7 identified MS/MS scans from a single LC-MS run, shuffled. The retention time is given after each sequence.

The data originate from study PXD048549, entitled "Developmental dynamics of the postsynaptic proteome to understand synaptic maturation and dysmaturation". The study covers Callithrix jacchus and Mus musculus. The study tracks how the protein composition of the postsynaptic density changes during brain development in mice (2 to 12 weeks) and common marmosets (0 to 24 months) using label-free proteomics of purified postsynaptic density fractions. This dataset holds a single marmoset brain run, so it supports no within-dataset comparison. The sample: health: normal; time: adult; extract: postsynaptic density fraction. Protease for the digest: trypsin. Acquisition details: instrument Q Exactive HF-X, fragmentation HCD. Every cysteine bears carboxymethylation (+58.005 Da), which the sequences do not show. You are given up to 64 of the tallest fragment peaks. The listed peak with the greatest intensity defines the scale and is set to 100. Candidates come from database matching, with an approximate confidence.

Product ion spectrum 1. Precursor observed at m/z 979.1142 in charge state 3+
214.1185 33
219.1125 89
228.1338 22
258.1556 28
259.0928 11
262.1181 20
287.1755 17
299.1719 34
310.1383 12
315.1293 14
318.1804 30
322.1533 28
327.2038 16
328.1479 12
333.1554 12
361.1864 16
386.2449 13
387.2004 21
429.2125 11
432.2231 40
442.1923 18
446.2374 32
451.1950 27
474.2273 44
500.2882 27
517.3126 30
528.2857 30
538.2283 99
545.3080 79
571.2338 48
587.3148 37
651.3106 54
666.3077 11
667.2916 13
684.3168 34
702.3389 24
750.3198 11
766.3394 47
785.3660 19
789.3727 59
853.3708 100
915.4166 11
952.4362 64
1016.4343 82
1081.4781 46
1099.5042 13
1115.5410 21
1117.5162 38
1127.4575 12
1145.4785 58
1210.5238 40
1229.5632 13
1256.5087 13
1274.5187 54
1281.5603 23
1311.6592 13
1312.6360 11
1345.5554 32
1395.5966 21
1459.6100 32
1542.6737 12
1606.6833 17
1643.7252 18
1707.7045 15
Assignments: y(2) +M[Oxidation]R = 322.1533 | y(3) +E = 451.1950 | y(4) +S = 538.2283 | y(5) +I = 651.3106 | y(6) +D = 766.3394 | y(7) +S = 853.3708 | y(8) +Y = 1016.4343 | y(9) +E = 1145.4785 | y(10) +E = 1274.5187 | y(11) +A = 1345.5554 | y(12) +N = 1459.6100 | y(14) +TF = 1707.7045 | b(2) +AF = 219.1125 | b(3) +V = 318.1804 | b(4) +N = 432.2231 | b(5) +L = 545.3080 | b(10) = 1115.5410 | y(2)-CH4SO = 258.1556 | y(3)-CH4SO = 387.2004 | y(4)-CH4SO = 474.2273 | y(5)-CH4SO = 587.3148 | y(6)-CH4SO = 702.3389 | y(7)-CH4SO = 789.3727 | y(8)-CH4SO = 952.4362 | y(9)-CH4SO = 1081.4781 | y(9)-H2O = 1127.4575 | y(10)-CH4SO = 1210.5238 | y(10)-H2O = 1256.5087 | y(11)-CH4SO = 1281.5603 | y(12)-CH4SO = 1395.5966 | y(13)-CH4SO = 1542.6737 | y(14)-CH4SO = 1643.7252 | b(5)-NH3 = 528.2857 | b(12)-H2O = 1311.6592 | b(12)-NH3 = 1312.6360 | a(5) = 517.3126 | int VN = 214.1185 | int NL = 228.1338 | int EE = 259.0928 | int FN = 262.1181 | int PTE-H2O = 310.1383 | int NAE = 315.1293 | int VNL = 327.2038 | int PTE = 328.1479 | int FNA = 333.1554 | int FVN = 361.1864 | int PTEN = 442.1923 | int PTENE = 571.2338 | int PTENEL = 684.3168
Top candidate: AFVNLPTENELTFNAEEYSDISEM[Oxidation]R
Estimated probability: 99%
RT (min): 222.0

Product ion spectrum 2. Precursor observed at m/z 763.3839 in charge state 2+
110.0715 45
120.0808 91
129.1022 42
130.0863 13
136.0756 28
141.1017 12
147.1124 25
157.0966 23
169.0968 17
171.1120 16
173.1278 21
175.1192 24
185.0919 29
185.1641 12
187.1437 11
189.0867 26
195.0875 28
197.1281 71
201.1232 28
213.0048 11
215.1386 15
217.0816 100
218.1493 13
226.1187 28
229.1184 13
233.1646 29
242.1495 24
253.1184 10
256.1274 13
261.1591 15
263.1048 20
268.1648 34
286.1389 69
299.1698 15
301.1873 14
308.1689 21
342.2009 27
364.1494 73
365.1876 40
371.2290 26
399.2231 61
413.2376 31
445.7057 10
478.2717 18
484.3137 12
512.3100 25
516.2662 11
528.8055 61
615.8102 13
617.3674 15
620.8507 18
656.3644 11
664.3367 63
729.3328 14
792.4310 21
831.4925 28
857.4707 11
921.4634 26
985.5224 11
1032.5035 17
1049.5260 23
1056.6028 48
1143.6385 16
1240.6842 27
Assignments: y(1) +K = 147.1124 | y(2) +A = 218.1493 | y(3) +M[Oxidation] = 365.1876 | y(4) +I = 478.2717 | y(7) +SNL = 792.4310 | y(8) +E = 921.4634 | y(9) +Q = 1049.5260 | b(2) +SE = 217.0816 | b(3) +F = 364.1494 | y(1)-H2O = 129.1022 | y(1)-NH3 = 130.0863 | y(2)-NH3 = 201.1232 | y(3)-CH4SO = 301.1873 | y(8)-CH4SO = 857.4707 | y(9)-CH4SO = 985.5224 | y(9)-NH3 = 1032.5035 | y(9)-H2O²⁺ = 516.2662 | a(2) = 189.0867 | Imm-F = 120.0808
Top candidate: SEFLQESNLIM[Oxidation]AK
Estimated probability: 99%
Likely also present: LTAPSPQTIQQTLK, 2+, precursor 763.43. Ions: b(2) = 215.1386 | y(7) = 831.4925 | y(9) = 1056.6028 | y(10) = 1143.6385 | y(11) = 1240.6842
RT (min): 198.0

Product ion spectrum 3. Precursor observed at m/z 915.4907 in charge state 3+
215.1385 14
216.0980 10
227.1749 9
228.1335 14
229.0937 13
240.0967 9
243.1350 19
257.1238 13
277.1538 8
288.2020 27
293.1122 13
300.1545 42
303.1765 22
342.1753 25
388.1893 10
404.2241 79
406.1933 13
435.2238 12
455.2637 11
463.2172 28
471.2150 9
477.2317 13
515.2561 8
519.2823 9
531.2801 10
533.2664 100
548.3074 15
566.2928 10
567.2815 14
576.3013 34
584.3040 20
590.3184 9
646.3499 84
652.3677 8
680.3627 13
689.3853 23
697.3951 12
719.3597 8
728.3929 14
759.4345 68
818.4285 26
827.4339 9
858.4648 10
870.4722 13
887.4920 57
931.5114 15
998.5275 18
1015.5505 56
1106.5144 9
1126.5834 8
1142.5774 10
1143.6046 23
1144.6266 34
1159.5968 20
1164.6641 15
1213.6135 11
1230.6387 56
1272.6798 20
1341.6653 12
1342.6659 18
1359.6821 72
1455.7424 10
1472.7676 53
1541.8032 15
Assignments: y(2) +QR = 303.1765 | y(3) +T = 404.2241 | y(4) +E = 533.2664 | y(5) +L = 646.3499 | y(6) +L = 759.4345 | y(7) +Q = 887.4920 | y(8) +Q = 1015.5505 | y(9) +Q = 1143.6046 | y(10) +S = 1230.6387 | y(11) +E = 1359.6821 | y(12) +I = 1472.7676 | b(3) +AVE = 300.1545 | b(4) +Y = 463.2172 | b(5) +L = 576.3013 | b(6) +L = 689.3853 | b(7) +E = 818.4285 | b(8) +L = 931.5114 | b(10) +NN = 1159.5968 | b(11) +I = 1272.6798 | y(4)-H2O = 515.2561 | y(7)-NH3 = 870.4722 | y(8)-NH3 = 998.5275 | y(9)-NH3 = 1126.5834 | y(10)-NH3 = 1213.6135 | y(11)-H2O = 1341.6653 | y(11)-NH3 = 1342.6659 | y(12)-NH3 = 1455.7424 | b(10)-NH3 = 1142.5774 | a(4) = 435.2238 | a(5) = 548.3074 | int LE-CO = 215.1385 | int SQ = 216.0980 | int LL = 227.1749 | int LN = 228.1335 | int NN = 229.0937 | int LE = 243.1350 | int QQ = 257.1238 | int YL = 277.1538 | int EY = 293.1122 | int LNN = 342.1753 | int EYL = 406.1933 | int LNNI = 455.2637 | int ELNN = 471.2150 | int EYLL = 519.2823
Top candidate: AVEYLLELNNIIESQQQLLETQR
Estimated probability: 99%
RT (min): 227.0

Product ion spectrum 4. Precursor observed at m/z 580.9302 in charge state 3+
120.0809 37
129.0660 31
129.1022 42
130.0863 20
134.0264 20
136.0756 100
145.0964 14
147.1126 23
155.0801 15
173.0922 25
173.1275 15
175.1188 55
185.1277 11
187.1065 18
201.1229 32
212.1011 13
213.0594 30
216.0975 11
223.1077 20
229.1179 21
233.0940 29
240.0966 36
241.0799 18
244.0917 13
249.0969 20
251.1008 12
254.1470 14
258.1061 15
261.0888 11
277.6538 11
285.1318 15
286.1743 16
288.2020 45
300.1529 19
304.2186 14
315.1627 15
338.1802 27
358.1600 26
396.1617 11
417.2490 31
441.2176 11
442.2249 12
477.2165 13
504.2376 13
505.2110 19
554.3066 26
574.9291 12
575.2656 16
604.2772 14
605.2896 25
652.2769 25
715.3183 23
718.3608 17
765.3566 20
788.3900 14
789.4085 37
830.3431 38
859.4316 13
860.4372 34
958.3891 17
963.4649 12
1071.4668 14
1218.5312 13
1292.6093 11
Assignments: y(1) +R = 175.1188 | y(2) +L = 288.2020 | y(3) +E = 417.2490 | y(4) +H = 554.3066 | y(4)²⁺ = 277.6538 | y(5) +C = 715.3183 | y(5)²⁺ = 358.1600 | y(6) +D = 830.3431 | y(7) +Q = 958.3891 | b(2) +EQ = 258.1061 | b(2)-H2O = 240.0966 | b(2)-NH3 = 241.0799 | b(4)-H2O = 505.2110 | b(5)-H2O = 652.2769 | b(6)-H2O = 765.3566 | parent-H2O³⁺ = 574.9291 | parent-NH3³⁺ = 575.2656 | Imm-F = 120.0809
Top candidate: EQQHFLQDCHELR
Estimated probability: 99%
Likely also present: ADLAAIYHER, 2+, precursor 579.80. Ions: b(3) = 300.1529 | y(3) = 441.2176 | b(5) = 442.2249 | y(4) = 604.2772
RT (min): 152.5

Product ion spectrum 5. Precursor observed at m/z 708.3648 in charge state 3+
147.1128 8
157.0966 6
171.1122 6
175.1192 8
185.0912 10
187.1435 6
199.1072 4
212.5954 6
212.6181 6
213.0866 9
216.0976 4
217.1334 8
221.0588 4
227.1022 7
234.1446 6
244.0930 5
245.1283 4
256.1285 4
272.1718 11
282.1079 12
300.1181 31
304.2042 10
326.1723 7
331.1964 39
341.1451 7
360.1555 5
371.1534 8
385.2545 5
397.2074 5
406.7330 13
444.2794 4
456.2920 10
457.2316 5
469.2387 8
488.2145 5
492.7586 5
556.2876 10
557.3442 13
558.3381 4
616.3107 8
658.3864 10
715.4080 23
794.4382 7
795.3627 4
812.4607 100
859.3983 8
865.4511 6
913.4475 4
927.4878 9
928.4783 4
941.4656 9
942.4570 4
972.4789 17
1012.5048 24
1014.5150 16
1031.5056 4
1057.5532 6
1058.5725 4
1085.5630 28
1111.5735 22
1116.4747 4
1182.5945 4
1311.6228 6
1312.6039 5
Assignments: y(1) +R = 175.1192 | y(2) +P = 272.1718 | y(3) +L = 385.2545 | y(4) +A = 456.2920 | y(5) +T = 557.3442 | y(6) +T = 658.3864 | y(7) +G = 715.4080 | y(8) +P = 812.4607 | y(8)²⁺ = 406.7330 | y(9) +D = 927.4878 | y(10) +S = 1014.5150 | y(11) +P = 1111.5735 | y(11)²⁺ = 556.2876 | y(12) +A = 1182.5945 | b(2) +FP = 245.1283 | b(3) +D = 360.1555 | b(4) +Q = 488.2145 | b(5) +K = 616.3107 | b(8) +PEV = 941.4656 | b(9) +A = 1012.5048 | b(12) +PSD = 1311.6228 | y(8)-H2O = 794.4382 | a(2) = 217.1334 | int PS-CO = 157.0966 | int VA = 171.1122 | int PS = 185.0912 | int PE-CO = 199.1072 | int PD = 213.0866 | int DQ-CO = 216.0976 | int PE = 227.1022 | int DQ = 244.0930 | int APS = 256.1285 | int PSD-H2O = 282.1079 | int PSD = 300.1181 | int PEV = 326.1723 | int PDQ = 341.1451 | int APSD = 371.1534 | int PEVA = 397.2074 | int PDQK = 469.2387
Top candidate: FPDQKPEVAPSDPGTTALPR
Estimated probability: 99%
RT (min): 181.6

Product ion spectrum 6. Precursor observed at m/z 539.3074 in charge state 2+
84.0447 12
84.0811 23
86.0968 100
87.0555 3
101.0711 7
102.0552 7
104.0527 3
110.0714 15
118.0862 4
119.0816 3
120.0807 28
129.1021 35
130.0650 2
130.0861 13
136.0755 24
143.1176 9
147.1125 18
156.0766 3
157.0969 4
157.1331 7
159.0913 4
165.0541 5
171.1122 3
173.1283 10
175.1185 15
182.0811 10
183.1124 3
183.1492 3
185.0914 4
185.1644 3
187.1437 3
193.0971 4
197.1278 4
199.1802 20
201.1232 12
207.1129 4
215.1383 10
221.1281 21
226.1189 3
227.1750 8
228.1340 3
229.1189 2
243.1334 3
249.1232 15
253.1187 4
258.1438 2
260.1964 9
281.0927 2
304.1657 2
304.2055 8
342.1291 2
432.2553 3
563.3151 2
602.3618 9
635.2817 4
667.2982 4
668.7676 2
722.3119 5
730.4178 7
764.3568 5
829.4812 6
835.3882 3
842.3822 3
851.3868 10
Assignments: y(1) +R = 175.1185 | y(4) +TVG = 432.2553 | y(6) +GL = 602.3618 | y(7) +Q = 730.4178 | y(8) +V = 829.4812 | b(2) +TF = 249.1232 | a(2) = 221.1281 | int TVG = 258.1438 | Imm-Q-NH3 = 84.0447 | Imm-L/I = 86.0968 | Imm-Q = 101.0711 | Imm-F = 120.0807
Top candidate: TFVQGLTVGR
Estimated probability: 99%
RT (min): 179.7

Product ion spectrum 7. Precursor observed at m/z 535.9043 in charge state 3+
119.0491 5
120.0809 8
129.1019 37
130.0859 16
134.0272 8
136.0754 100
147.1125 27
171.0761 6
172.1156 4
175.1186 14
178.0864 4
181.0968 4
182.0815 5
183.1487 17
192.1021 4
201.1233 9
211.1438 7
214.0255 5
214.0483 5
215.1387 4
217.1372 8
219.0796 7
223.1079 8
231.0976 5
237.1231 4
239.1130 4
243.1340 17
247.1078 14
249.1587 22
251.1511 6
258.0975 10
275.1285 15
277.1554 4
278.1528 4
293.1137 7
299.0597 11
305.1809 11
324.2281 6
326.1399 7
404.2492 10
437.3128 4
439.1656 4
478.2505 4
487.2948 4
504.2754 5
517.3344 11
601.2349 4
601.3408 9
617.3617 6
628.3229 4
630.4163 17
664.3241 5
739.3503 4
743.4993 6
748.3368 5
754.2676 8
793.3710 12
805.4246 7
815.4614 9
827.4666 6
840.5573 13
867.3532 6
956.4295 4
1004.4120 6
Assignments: y(1) +K = 147.1125 | y(2) +M = 278.1528 | y(3) +C = 439.1656 | y(6) +AED = 754.2676 | y(7) +L = 867.3532 | y(8) +H = 1004.4120 | b(6) = 739.3503 | y(1)-H2O = 129.1019 | y(1)-NH3 = 130.0859 | a(2) = 223.1079 | Imm-Y = 136.0754
Top candidate: YSTHLHLAEDCMK
Estimated probability: 99%
RT (min): 156.3